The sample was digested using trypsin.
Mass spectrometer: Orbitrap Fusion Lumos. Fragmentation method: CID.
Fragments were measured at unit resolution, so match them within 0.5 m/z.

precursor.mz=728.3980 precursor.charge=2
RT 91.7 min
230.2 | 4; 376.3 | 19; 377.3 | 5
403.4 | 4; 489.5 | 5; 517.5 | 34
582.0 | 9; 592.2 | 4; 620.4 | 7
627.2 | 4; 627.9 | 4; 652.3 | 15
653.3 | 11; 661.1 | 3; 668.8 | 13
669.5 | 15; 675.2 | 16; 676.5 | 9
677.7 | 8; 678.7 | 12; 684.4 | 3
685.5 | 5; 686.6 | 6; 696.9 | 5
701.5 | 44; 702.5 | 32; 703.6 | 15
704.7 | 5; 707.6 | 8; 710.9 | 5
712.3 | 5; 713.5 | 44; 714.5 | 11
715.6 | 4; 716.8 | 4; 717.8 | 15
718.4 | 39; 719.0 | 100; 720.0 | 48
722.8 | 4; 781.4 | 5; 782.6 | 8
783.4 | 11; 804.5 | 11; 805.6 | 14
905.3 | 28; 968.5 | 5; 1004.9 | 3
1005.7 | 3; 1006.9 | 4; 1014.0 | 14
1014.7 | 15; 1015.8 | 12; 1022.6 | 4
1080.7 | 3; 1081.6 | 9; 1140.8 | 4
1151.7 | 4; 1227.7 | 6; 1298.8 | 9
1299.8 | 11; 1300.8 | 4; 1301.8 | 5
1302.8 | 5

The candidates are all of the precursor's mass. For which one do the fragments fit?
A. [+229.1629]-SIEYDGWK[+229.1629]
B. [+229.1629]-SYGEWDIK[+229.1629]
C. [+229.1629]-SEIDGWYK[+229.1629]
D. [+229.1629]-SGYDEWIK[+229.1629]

D: [+229.1629]-SGYDEWIK[+229.1629].

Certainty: very likely
Identified fragments: 376.3 -> y1, 377.3 -> y1 13C, 489.5 -> y2, 652.3 -> b4, 675.2 -> y3, 719.0 -> parent-H2O^2, 781.4 -> b5, 804.5 -> y4, 1080.7 -> b7